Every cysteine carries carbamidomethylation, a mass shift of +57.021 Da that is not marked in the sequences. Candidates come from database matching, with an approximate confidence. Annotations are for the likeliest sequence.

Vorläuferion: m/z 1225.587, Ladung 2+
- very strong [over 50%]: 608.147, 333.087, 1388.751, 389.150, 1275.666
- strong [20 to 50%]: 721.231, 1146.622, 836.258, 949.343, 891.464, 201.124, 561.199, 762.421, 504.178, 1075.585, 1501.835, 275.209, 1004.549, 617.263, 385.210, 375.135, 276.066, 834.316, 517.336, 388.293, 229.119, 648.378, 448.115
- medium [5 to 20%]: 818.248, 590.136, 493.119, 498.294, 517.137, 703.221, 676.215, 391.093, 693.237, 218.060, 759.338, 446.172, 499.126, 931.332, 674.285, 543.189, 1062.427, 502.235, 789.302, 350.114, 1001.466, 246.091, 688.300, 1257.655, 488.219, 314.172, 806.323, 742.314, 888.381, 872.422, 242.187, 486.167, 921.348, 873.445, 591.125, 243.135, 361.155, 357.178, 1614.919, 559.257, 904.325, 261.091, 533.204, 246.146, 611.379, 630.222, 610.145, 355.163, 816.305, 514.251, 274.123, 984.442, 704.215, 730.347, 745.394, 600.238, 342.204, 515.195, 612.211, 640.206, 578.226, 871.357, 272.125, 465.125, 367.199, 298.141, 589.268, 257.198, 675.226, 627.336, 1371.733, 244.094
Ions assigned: internal CGD = 333.09; y12 = 1388.75; b3 = 389.15; y11 = 1275.67; b6 = 721.23; y10 = 1146.62; b7 = 836.26; b8 = 949.34; y7 = 891.46; a2 = 201.12; b5 = 561.20; y6 = 762.42; internal DCDL = 504.18; y9 = 1075.59; y13 = 1501.84; y2 = 275.21; y8 = 1004.55; internal IEAA = 385.21; internal ENM = 375.14; internal DC = 276.07; y4 = 517.34; y3 = 388.29; b2 = 229.12; y5 = 648.38; internal GDCD = 448.12; b7-H2O = 818.25; internal CGDC = 493.12; b6-H2O = 703.22; internal DCD = 391.09; a6 = 693.24; internal CG = 218.06; b4 = 446.17; b8-H2O = 931.33; b5-H2O = 543.19; b9 = 1062.43; internal CDLI = 502.24; internal NM = 246.09; y11-H2O = 1257.66; internal IENM = 488.22; internal IEA = 314.17; internal IK = 242.19; a8 = 921.35; y7-H2O = 873.45; internal IE = 243.14; a3 = 361.16; internal IEN = 357.18; y14 = 1614.92; internal ME = 261.09; a5 = 533.20; internal IC = 274.12; y6-NH3 = 745.39; internal DLI = 342.20; internal EAA = 272.13; y2-H2O = 257.20; y12-NH3 = 1371.73; internal EN = 244.09
ID: DICGDCDLIIEAAIENMEIKK (confidence 0.99)
Elemental formula: C102H172N26O37S3
Theoretical neutral mass: 2449.1539 Da
Intensity explained: 71%
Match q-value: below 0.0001
Protein: 3-hydroxyacyl-CoA dehydrogenase, NAD binding domain protein (hbd, D5RAC0)
Position in protein: 75-95
Organism: Fusobacterium nucleatum
Observed mass: 2449.159 Da
Order not fixed by the main ion series: D1-I2

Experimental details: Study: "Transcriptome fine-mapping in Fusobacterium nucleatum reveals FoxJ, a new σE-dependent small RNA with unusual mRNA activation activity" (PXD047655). Sample: Fusobacterium nucleatum subsp. nucleatum ATCC 23726. Recorded for this sample: strain: ATCC 23726; material: cells; genome: NZ_CP028109.1. The digestion used trypsin. MS/MS on Orbitrap Fusion, fragmentation by HCD.